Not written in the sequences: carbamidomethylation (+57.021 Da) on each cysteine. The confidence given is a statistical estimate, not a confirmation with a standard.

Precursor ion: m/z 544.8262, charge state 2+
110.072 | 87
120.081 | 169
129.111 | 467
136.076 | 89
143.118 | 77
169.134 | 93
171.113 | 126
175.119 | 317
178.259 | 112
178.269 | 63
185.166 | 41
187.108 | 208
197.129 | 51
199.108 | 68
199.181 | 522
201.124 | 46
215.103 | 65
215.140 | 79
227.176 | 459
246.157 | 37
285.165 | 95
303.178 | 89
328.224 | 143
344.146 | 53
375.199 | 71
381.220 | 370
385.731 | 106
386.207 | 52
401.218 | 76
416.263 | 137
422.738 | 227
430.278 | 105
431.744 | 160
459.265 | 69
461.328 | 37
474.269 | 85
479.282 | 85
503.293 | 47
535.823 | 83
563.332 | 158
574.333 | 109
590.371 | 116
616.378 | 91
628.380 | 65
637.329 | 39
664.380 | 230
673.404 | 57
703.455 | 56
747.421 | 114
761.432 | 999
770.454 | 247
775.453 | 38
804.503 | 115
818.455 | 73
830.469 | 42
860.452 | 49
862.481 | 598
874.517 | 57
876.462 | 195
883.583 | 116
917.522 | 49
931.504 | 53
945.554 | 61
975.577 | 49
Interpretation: LLTPTFIQR
Conf.: 0.99
Lower-ranked matches: nothing close
Mods: none
Monoisotopic mass: 1087.6390 Da
Share of listed intensity explained: 57%
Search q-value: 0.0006
Source protein: Phosphoribosylglycinamide formyltransferase (purN, Q2KA46)
Position in protein: 78-86
Precursor neutral mass: 1087.638 Da
Residues the ladder does not order: none
What each peak is:
110.072 | 87 = n/a
120.081 | 169 = imm. F
129.111 | 467 = n/a
136.076 | 89 = n/a
143.118 | 77 = n/a
169.134 | 93 = n/a
171.113 | 126 = int TP-CO
175.119 | 317 = y1
178.259 | 112 = n/a
178.269 | 63 = n/a
185.166 | 41 = n/a
187.108 | 208 = n/a
197.129 | 51 = int LT-H2O
199.108 | 68 = int TP
199.181 | 522 = a2
201.124 | 46 = n/a
215.103 | 65 = n/a
215.140 | 79 = int LT
227.176 | 459 = b2
246.157 | 37 = n/a
285.165 | 95 = n/a
303.178 | 89 = y2
328.224 | 143 = b3
344.146 | 53 = n/a
375.199 | 71 = n/a
381.220 | 370 = y6 2+
385.731 | 106 = n/a
386.207 | 52 = n/a
401.218 | 76 = n/a
416.263 | 137 = y3
422.738 | 227 = y7-H2O 2+
430.278 | 105 = n/a
431.744 | 160 = y7 2+
459.265 | 69 = int PTFI
461.328 | 37 = n/a
474.269 | 85 = n/a
479.282 | 85 = y8-H2O 2+
503.293 | 47 = n/a
535.823 | 83 = p-H2O 2+
563.332 | 158 = y4
574.333 | 109 = n/a
590.371 | 116 = n/a
616.378 | 91 = n/a
628.380 | 65 = n/a
637.329 | 39 = n/a
664.380 | 230 = y5
673.404 | 57 = n/a
703.455 | 56 = n/a
747.421 | 114 = n/a
761.432 | 999 = y6
770.454 | 247 = n/a
775.453 | 38 = n/a
804.503 | 115 = n/a
818.455 | 73 = n/a
830.469 | 42 = n/a
860.452 | 49 = n/a
862.481 | 598 = y7
874.517 | 57 = n/a
876.462 | 195 = n/a
883.583 | 116 = n/a
917.522 | 49 = n/a
931.504 | 53 = n/a
945.554 | 61 = n/a
975.577 | 49 = n/a

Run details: The material is from Rhizobium etli CFN 42. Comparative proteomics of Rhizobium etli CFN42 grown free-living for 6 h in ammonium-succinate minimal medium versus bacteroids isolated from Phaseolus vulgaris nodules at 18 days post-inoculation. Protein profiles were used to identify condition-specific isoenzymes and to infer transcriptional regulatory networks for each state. Conditions of this sample: strain: CFN42; material: free-living cells; setting: free-living culture; time: 6 h growth; medium: minimal medium with ammonium chloride and succinate. Cleaved with trypsin. Instrument and fragmentation method: LTQ, HCD.